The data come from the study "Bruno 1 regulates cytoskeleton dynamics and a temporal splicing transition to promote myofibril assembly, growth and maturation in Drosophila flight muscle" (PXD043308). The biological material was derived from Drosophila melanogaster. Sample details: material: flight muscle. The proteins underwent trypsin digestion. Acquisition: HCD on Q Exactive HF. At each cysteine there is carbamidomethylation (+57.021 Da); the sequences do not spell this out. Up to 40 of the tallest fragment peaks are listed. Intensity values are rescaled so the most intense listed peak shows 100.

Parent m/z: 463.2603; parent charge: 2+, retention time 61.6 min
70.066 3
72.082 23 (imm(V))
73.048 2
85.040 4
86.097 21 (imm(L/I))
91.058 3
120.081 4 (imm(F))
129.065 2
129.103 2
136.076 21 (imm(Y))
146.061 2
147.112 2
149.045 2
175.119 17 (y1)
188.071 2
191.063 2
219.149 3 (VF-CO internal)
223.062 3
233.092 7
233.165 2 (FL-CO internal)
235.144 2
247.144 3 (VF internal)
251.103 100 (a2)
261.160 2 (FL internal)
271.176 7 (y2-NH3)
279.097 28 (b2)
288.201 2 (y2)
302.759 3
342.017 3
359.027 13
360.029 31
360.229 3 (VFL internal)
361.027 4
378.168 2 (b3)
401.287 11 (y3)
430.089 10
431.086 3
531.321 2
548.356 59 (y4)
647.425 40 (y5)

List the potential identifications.
DYVFLLR
Estimated probability: 99%

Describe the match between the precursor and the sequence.
The calculated m/z is 463.2607, so the error is -0.9 ppm.